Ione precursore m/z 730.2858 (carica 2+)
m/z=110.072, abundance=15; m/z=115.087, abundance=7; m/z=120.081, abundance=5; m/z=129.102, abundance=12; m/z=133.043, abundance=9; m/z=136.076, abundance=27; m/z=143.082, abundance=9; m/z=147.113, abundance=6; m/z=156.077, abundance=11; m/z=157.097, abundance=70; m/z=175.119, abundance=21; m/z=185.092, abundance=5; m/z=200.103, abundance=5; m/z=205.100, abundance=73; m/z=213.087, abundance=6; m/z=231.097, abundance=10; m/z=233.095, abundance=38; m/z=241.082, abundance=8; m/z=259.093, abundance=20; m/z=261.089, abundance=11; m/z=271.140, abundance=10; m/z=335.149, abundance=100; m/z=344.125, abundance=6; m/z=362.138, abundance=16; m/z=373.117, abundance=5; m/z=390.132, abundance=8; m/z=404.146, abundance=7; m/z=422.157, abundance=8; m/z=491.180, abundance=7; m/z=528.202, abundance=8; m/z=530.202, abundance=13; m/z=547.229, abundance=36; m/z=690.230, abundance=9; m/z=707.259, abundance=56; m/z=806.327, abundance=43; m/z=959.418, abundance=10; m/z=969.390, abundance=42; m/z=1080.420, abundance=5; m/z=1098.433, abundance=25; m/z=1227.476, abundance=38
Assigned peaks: 133.04 -> immonium C(cam); 136.08 -> immonium Y; 175.12 -> y1+; 185.09 -> internal PD-CO; 205.10 -> a2+; 213.09 -> internal PD; 231.10 -> internal EE-CO; 233.10 -> b2+; 241.08 -> internal EE-H2O; 259.09 -> internal EE; 261.09 -> internal ME; 335.15 -> y2+; 344.13 -> b3-H2O+; 362.14 -> b3+; 373.12 -> internal C(+57.02)PD; 390.13 -> internal MEE; 404.15 -> internal EEY-H2O; 422.16 -> internal EEY; 491.18 -> b4+; 530.20 -> y4-NH3+; 547.23 -> y4+; 690.23 -> y5-NH3+; 707.26 -> y5+; 806.33 -> y6+; 969.39 -> y7+; 1080.42 -> y8-H2O+; 1098.43 -> y8+; 1227.48 -> y9+
Best match: TMEEYVC(+57.02)PDC(+57.02)R [almost certain]
Calculated mass: 1458.5578 Da
Explained intensity: 80%
Cleavages seen: 8 of 10
Order taken from the database: T1-M2, P8-D9

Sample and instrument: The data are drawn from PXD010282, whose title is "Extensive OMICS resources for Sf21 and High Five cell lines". The study covers Spodoptera frugiperda and Trichoplusia ni. Experimental condition: strain: Sf21; material: cells; extract: tryptic peptides, high pH reversed-phase prefractionated; method: MaxQuant Andromeda peak list, HCD FTMS. The proteins were cleaved with trypsin. Note that fragments of known charge are reported as if singly charged.